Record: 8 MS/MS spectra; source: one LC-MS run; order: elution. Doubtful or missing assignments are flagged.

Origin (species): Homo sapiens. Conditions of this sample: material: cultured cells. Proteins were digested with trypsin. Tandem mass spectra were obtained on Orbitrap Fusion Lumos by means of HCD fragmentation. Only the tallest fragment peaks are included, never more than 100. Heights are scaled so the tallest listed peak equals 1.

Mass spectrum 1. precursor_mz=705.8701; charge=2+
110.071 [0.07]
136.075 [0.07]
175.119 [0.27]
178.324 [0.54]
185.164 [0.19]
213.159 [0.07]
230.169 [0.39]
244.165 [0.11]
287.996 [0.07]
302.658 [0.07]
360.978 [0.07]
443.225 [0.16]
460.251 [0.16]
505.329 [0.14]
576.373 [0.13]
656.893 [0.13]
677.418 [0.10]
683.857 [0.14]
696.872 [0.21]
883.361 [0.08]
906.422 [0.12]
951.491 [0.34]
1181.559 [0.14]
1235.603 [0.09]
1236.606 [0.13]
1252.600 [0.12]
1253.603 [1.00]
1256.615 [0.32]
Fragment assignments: 175.119 -> y1; 230.169 -> intact tag; 443.225 -> y4-NH3; 460.251 -> y4; 505.329 -> b2; 576.373 -> b3; 677.418 -> b4; 696.872 -> parent-H2O^2; 906.422 -> y8; 951.491 -> b6; 1236.606 -> b9
Suggested sequence: K[TMT6plex]FATC[Carbamidomethyl]NPSTR
Probability correct: 0.65
Alternatives: none close

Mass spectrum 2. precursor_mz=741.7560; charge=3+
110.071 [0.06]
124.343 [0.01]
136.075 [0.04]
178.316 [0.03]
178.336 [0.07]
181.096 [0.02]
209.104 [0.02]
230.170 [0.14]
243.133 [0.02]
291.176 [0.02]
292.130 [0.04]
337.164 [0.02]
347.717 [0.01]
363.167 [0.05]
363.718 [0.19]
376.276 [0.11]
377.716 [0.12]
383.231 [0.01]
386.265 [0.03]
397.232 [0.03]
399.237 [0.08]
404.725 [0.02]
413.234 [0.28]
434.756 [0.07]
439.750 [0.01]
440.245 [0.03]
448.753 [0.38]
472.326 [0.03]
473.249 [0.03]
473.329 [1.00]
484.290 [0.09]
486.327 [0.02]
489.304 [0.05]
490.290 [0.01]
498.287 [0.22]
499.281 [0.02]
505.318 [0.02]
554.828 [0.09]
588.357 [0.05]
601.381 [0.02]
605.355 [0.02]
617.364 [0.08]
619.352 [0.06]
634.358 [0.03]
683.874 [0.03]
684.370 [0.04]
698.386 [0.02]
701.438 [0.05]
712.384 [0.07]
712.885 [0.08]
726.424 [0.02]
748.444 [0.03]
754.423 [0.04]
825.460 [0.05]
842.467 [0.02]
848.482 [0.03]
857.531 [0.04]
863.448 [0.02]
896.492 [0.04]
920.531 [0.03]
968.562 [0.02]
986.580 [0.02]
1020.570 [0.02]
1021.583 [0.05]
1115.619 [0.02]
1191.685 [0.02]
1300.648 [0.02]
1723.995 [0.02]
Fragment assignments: 110.071 -> imm(H); 209.104 -> int(HA); 230.170 -> intact tag; 243.133 -> int(LE); 337.164 -> int(QHA); 376.276 -> y1; 377.716 -> b4^2; 404.725 -> b5-NH3^2; 413.234 -> b5^2; 439.750 -> b6-H2O^2; 440.245 -> b6-NH3^2; 448.753 -> b6^2; 473.329 -> y2; 486.327 -> int(K[TMT6plex]Q); 489.304 -> b2; 498.287 -> b7^2; 554.828 -> b8^2; 588.357 -> y3; 617.364 -> b3; 619.352 -> b9^2; 683.874 -> b10^2; 684.370 -> b10^2 13C; 701.438 -> y4; 712.384 -> b11^2; 712.885 -> b11^2 13C; 726.424 -> y12-H2O^2; 754.423 -> b4; 825.460 -> b5; 857.531 -> y6; 896.492 -> b6; 968.562 -> y7-H2O; 986.580 -> y7; 1115.619 -> y8
Suggested sequence: MK[TMT6plex]QHAAVLEEGVLDPK[TMT6plex]
Probability correct: 0.98
Alternatives: none close
Chemical formula: C93[13C]8H169N23[15N]2O28S | Bond coverage: 14 of 15 | Protein match: Bifunctional 3'-phosphoadenosine 5'-phosphosulfate synthase 2 (PAPSS2, O95340) | Residues: 459-474

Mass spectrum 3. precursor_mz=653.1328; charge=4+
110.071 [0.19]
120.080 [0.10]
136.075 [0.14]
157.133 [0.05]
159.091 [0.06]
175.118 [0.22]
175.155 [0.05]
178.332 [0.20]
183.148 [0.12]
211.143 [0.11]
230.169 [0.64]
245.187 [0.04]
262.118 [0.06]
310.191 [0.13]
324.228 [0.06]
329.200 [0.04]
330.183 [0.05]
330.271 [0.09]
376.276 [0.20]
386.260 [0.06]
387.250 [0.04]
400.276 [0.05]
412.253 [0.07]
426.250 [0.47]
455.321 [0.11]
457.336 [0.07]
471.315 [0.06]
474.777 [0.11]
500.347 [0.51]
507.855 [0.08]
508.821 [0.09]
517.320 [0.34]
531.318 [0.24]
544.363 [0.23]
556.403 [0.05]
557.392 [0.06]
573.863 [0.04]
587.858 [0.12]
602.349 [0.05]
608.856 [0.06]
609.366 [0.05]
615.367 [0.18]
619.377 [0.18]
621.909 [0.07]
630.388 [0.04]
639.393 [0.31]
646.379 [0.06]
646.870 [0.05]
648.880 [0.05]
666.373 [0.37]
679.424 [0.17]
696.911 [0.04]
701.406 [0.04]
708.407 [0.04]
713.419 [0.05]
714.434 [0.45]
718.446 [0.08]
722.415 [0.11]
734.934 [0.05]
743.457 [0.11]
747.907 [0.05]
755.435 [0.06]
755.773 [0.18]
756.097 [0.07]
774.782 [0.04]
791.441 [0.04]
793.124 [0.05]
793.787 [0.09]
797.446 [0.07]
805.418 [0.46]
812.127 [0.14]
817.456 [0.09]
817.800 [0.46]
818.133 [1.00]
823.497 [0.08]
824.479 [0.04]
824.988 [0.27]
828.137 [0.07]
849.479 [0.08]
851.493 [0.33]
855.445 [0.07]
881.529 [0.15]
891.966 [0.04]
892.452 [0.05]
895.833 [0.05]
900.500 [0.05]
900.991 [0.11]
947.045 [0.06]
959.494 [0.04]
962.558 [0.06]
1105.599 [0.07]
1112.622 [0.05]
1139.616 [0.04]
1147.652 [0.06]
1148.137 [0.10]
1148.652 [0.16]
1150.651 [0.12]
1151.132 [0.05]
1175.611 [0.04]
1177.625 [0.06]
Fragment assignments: 136.075 -> imm(Y); 175.118 -> y1; 230.169 -> intact tag; 400.276 -> b2; 500.347 -> y7^2; 508.821 -> b5^2; 556.403 -> int(VVK[TMT6plex]); 608.856 -> b7^2; 630.388 -> y9-H2O^2; 639.393 -> y9^2; 666.373 -> b8^2; 696.911 -> y10^2; 722.415 -> b13^3; 747.907 -> b9^2; 755.435 -> b14^3; 755.773 -> b14^3 13C; 774.782 -> y16^3; 793.124 -> b15^3; 805.418 -> b10^2; 812.127 -> b16^3
Suggested sequence: [TMT6plex]-GLQMK[TMT6plex]AEDYDVVK[TMT6plex]VIGR with an M+1 precursor
Probability correct: 0.98
Alternatives: none close
Chemical formula: C108[13C]12H201N26[15N]3O32S | Bond coverage: 11 of 16 | Protein match: Rho-associated protein kinase 2 (ROCK2, O75116) | Residues: 84-100

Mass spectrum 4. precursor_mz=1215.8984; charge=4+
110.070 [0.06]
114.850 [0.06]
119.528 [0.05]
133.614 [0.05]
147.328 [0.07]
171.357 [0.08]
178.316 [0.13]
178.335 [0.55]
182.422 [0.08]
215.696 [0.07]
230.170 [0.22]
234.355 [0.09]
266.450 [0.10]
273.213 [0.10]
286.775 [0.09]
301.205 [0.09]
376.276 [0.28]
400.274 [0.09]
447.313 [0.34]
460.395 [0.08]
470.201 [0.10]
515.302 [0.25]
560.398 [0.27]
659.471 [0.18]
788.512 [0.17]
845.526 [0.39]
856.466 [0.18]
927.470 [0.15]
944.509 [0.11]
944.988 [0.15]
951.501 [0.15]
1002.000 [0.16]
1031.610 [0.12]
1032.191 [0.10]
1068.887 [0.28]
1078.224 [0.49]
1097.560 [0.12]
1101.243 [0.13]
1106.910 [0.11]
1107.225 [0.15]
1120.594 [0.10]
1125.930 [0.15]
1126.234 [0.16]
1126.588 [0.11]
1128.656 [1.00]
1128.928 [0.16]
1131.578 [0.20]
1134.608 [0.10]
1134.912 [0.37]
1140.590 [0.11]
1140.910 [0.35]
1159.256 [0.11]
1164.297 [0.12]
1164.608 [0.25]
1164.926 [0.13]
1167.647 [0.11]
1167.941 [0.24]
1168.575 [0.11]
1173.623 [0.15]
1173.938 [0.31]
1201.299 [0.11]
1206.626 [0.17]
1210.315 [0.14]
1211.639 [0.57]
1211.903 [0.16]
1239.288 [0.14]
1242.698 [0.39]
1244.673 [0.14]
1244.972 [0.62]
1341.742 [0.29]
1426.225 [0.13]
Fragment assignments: 110.070 -> imm(H); 230.170 -> intact tag; 273.213 -> a1; 301.205 -> b1; 376.276 -> y1; 400.274 -> b2; 447.313 -> y2; 470.201 -> int(PWGE); 515.302 -> b3; 560.398 -> y3; 659.471 -> y4; 788.512 -> y5; 845.526 -> y6; 856.466 -> b6; 944.509 -> b16^2; 1002.000 -> b17^2; 1031.610 -> y7; 1032.191 -> b25^3; 1106.910 -> b27^3; 1128.656 -> y8; 1140.590 -> b28^3; 1173.623 -> b29^3; 1206.626 -> b30^3; 1242.698 -> y9; 1426.225 -> b23^2
Suggested sequence: [TMT6plex]-AVDNQVYVATASPARDDK[TMT6plex]ASYVAWGHSTVVNPWGEVLAK[TMT6plex] with an M+1 precursor
Probability correct: 0.98
Alternatives: none close
Chemical formula: C211[13C]12H343N54[15N]3O64 | Bond coverage: 20 of 38 | Protein match: Omega-amidase NIT2 (NIT2, Q9NQR4) | Residues: 196-234

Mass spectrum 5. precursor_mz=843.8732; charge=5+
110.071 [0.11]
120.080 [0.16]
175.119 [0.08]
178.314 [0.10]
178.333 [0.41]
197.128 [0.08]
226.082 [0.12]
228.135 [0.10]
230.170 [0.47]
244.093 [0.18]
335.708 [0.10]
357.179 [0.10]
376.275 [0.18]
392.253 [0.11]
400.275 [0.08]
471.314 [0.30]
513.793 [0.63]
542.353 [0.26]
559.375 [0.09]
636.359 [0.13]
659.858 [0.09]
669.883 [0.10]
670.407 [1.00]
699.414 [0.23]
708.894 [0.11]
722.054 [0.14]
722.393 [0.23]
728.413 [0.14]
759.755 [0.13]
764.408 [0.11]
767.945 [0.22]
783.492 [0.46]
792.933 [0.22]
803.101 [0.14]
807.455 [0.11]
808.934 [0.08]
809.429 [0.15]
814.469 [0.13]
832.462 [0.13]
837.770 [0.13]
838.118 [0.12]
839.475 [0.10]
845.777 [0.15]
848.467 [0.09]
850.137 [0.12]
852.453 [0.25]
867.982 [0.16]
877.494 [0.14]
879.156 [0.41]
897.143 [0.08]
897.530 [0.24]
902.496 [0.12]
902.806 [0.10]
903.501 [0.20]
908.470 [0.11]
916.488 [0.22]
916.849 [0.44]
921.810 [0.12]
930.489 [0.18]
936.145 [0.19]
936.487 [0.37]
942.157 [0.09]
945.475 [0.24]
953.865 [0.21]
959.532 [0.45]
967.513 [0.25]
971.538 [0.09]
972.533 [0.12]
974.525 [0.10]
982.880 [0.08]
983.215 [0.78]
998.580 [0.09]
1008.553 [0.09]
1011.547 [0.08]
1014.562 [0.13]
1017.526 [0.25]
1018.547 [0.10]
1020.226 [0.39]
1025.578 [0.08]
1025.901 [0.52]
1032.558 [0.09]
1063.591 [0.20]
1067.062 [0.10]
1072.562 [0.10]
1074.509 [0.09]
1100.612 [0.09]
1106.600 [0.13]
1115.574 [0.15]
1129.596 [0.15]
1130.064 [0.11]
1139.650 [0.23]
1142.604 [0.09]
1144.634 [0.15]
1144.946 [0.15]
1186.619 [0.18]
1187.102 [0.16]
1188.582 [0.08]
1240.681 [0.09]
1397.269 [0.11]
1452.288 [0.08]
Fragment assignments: 110.071 -> imm(H); 226.082 -> int(NE-H2O); 228.135 -> int(LN); 230.170 -> intact tag; 244.093 -> int(NE); 357.179 -> int(LNE); 376.275 -> y1; 471.314 -> b2; 542.353 -> b3; 636.359 -> y3; 670.407 -> b4; 699.414 -> y7^2; 764.408 -> y4; 767.945 -> y8^2; 783.492 -> b5; 807.455 -> y14^3; 832.462 -> y9^2; 850.137 -> y15^3; 867.982 -> y10^2; 877.494 -> y5; 879.156 -> y16^3; 897.530 -> b6; 903.501 -> y11^2; 916.849 -> y17^3; 959.532 -> y18^3; 967.513 -> y12^2; 983.215 -> y19^3; 1008.553 -> b7-H2O; 1025.901 -> y20^3; 1063.591 -> y21^3; 1106.600 -> y22^3; 1139.650 -> b8; 1144.634 -> y23^3; 1240.681 -> b18^2
Suggested sequence: [TMT6plex]-LQAQLNELQAQLSQK[TMT6plex]EQAAEHYK[TMT6plex]LQMEK[TMT6plex] with an M+1 precursor
Probability correct: 0.98
Alternatives: none close
Chemical formula: C174[13C]16H313N45[15N]4O55S | Bond coverage: 23 of 27 | Protein match: Nuclear mitotic apparatus protein 1 (NUMA1, Q14980) | Residues: 1589-1616

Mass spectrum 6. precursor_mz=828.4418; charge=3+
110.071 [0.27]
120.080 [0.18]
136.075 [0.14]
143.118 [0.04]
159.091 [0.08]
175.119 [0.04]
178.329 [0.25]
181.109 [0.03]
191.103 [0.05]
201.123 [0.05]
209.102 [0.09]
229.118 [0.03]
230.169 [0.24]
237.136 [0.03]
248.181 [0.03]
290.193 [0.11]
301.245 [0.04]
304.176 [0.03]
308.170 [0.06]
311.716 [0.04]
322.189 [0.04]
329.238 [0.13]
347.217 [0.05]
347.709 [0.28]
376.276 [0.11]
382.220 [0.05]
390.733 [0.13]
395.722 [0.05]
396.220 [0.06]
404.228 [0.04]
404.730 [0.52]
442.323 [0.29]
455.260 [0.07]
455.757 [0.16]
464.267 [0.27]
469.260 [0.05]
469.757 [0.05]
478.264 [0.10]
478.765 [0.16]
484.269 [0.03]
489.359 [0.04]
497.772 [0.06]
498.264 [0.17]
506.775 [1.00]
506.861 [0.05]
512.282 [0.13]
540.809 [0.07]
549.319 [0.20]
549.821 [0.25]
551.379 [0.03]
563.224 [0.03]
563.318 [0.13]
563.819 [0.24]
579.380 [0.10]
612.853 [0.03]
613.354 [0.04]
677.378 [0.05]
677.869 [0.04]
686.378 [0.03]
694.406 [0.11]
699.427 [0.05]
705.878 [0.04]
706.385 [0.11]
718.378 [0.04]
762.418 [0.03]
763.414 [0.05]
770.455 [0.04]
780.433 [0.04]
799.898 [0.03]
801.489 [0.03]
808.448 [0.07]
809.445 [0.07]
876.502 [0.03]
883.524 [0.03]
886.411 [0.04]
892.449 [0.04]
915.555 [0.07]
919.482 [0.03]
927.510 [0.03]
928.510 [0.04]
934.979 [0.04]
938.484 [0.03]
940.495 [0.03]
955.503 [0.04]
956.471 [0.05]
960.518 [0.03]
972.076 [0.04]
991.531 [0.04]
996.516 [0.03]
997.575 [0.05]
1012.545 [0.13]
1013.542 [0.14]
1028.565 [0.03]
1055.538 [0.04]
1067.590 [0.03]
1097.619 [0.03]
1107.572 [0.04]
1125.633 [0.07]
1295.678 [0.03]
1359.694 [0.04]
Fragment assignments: 110.071 -> imm(H); 120.080 -> imm(F); 181.109 -> int(HA-CO); 191.103 -> y2; 201.123 -> int(TV); 209.102 -> int(HA); 229.118 -> int(VE); 230.169 -> intact tag; 237.136 -> int(VH); 290.193 -> b3^2; 301.245 -> a1; 308.170 -> int(VHA); 322.189 -> int(HAI); 329.238 -> b1; 347.709 -> b4^2; 395.722 -> b5-H2O^2; 396.220 -> b5-NH3^2; 404.730 -> b5^2; 442.323 -> b2; 469.260 -> b6-H2O^2; 469.757 -> b6-NH3^2; 478.264 -> b6^2; 497.772 -> b7-H2O^2; 498.264 -> b7-NH3^2; 506.775 -> b7^2; 512.282 -> y5; 551.379 -> a3; 563.318 -> b8^2; 579.380 -> b3; 612.853 -> b9^2; 613.354 -> b9^2 13C; 677.378 -> b10^2; 694.406 -> b4; 705.878 -> b11^2; 762.418 -> b12^2; 808.448 -> b5; 809.445 -> b5 13C; 938.484 -> b6-NH3; 955.503 -> b6; 1012.545 -> b7; 1013.542 -> b7 13C; 1055.538 -> y10-H2O; 1125.633 -> b8
Suggested sequence: [TMT6plex]-VIHDNFGIVEGLM[Oxidation]TTVHAITA
Probability correct: 0.99
Alternatives: none close
Chemical formula: C108[13C]4H180N27[15N]O33S | Bond coverage: 14 of 20 | Protein match: Glyceraldehyde-3-phosphate dehydrogenase (GAPDH, P04406) | Residues: 163-183

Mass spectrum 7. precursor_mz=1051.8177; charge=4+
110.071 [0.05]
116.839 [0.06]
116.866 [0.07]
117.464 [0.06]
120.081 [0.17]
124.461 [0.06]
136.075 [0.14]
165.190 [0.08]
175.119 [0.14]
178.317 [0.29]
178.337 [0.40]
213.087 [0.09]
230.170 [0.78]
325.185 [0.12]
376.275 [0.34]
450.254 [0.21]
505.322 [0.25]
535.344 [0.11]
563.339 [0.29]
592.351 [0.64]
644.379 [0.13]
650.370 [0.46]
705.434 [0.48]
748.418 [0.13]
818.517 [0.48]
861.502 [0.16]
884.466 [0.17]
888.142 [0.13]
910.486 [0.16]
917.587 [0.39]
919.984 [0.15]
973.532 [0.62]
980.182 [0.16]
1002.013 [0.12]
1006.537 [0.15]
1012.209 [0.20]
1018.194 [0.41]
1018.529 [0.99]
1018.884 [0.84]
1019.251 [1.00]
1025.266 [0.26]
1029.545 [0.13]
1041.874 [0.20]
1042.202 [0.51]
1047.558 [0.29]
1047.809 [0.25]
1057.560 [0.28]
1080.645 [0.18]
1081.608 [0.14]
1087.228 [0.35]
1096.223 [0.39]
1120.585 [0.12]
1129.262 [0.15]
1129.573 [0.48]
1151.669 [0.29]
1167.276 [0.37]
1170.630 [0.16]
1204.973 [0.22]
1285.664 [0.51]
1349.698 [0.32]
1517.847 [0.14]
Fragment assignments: 120.081 -> imm(F); 136.075 -> imm(Y); 230.170 -> intact tag; 376.275 -> y1; 450.254 -> b2; 505.322 -> y2; 535.344 -> a3; 563.339 -> b3; 592.351 -> y3; 650.370 -> b4; 705.434 -> y4; 818.517 -> y5; 888.142 -> b17^3; 910.486 -> b6; 917.587 -> y6; 973.532 -> y19^3; 1018.194 -> b20^3; 1018.529 -> b20^3 13C; 1041.874 -> b21^3; 1042.202 -> b21^3 13C; 1057.560 -> b7; 1080.645 -> y7; 1096.223 -> b22^3; 1170.630 -> b8; 1285.664 -> b9
Suggested sequence: [TMT6plex]-GYISPYFIN[Deamidated]TSK[TMT6plex]GQK[TMT6plex]C[Carbamidomethyl]EFQDAYVLLSEK[TMT6plex] with an M+1 precursor
Probability correct: 0.85
Alternatives: none close
Chemical formula: C182[13C]16H304N38[15N]4O55S | Bond coverage: 16 of 27 | Protein match: 60 kDa heat shock protein, mitochondrial (HSPD1, P10809) | Residues: 222-249

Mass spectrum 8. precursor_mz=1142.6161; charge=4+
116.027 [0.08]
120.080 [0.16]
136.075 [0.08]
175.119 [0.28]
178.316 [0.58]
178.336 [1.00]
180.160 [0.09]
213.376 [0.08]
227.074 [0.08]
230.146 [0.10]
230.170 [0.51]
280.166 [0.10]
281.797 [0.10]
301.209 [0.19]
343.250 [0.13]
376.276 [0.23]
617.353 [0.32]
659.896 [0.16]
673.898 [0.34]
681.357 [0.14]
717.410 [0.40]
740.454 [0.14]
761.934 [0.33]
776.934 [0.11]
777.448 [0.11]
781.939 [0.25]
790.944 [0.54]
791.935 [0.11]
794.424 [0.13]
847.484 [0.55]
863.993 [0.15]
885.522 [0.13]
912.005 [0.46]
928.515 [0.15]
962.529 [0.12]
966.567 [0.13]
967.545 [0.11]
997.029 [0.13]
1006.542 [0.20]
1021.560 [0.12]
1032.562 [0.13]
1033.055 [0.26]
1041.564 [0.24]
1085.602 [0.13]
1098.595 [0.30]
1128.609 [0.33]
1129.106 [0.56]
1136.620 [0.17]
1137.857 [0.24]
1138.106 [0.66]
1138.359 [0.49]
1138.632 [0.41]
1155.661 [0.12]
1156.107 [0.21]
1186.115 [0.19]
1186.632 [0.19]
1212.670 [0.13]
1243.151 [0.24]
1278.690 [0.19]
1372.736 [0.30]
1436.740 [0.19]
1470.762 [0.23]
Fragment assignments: 120.080 -> imm(F); 136.075 -> imm(Y); 175.119 -> y1; 230.170 -> intact tag; 301.209 -> b1; 617.353 -> b7^2; 673.898 -> b8^2; 681.357 -> y5; 717.410 -> b9^2; 781.939 -> b10-H2O^2; 790.944 -> b10^2; 847.484 -> b11^2; 912.005 -> b12^2; 962.529 -> b13^2; 997.029 -> b14-H2O^2; 1021.560 -> y8; 1032.562 -> b15-H2O^2; 1033.055 -> b15-NH3^2; 1041.564 -> b15^2; 1128.609 -> y17^2; 1129.106 -> y17^2 13C; 1137.857 -> parent-NH3^4; 1138.106 -> parent-NH3^4 13C; 1138.359 -> parent-NH3^4 13C2; 1186.115 -> y18^2; 1436.740 -> y23^2
Suggested sequence: [TMT6plex]-AFAEK[TMT6plex]NNLSFIETSALDSTNVEEAFK[TMT6plex]NILTEIYR with an M+2 precursor
Probability correct: 0.90
Alternatives: none close
Chemical formula: C197[13C]12H329N46[15N]3O64 | Bond coverage: 14 of 33 | Protein match: Ras-related protein Rab-11B (RAB11B, Q15907) | Residues: 141-174